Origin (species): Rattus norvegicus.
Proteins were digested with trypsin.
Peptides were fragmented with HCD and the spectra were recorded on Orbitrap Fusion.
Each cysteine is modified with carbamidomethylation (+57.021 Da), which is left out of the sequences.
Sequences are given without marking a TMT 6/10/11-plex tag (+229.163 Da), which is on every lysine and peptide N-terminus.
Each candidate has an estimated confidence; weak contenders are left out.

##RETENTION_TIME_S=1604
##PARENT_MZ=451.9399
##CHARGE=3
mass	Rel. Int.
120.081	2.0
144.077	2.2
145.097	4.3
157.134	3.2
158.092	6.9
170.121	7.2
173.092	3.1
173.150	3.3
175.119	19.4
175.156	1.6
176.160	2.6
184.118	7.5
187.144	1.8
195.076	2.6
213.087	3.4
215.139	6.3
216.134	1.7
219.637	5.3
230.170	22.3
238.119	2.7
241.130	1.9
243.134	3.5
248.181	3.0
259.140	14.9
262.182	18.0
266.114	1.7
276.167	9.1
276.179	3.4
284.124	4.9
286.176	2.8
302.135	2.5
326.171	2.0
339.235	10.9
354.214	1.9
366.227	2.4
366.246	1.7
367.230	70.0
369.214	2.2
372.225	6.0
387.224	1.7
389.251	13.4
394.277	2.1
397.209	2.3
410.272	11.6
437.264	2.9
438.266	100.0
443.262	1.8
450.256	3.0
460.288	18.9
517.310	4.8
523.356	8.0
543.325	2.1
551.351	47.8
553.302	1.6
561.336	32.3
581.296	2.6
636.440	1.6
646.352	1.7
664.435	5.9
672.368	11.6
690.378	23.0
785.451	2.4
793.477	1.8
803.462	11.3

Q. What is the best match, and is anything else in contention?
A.
1. HALLETALTR - almost certain

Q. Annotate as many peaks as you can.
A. y1 +R (175.12) | y2 +T (276.17) | y3 +L (389.25) | y4 +A (460.29) | y5 +T (561.34) | y6 +E (690.38) | y7 +L (803.46) | b1 +H (367.23) | b1^2+ (184.12) | b2 +A (438.27) | b2^2+ (219.64) | b3 +L (551.35) | b3^2+ (276.18) | b4 +L (664.44) | b5 +E (793.48) | y1-NH3 (158.09) | y2-NH3 (259.14) | y3-NH3 (372.23) | y4-NH3 (443.26) | y5-H2O (543.33) | y6-H2O (672.37) | y7-H2O (785.45) | a1 (339.24) | a2 (410.27) | a3 (523.36) | a4 (636.44) | TA-CO internal (145.10) | TA internal (173.09) | LT-CO internal (187.14) | LT internal (215.14) | LE internal (243.13) | ETA-H2O internal (284.12) | TAL internal (286.18) | ETA internal (302.14) | TALT internal (387.22) | cleaved tag (230.17)

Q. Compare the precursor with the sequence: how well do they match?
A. The error is 0.0 ppm relative to the theoretical m/z of 451.9399.

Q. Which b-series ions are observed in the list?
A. b1, b2, b3, b4 and b5.

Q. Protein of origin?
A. Sideroflexin-5 (Sfxn5, Q8CFD0), residues 249 to 258.

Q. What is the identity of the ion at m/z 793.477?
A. Identity of m/z 793.477: b5 - the first 5 residues (HALLE), charge 1+.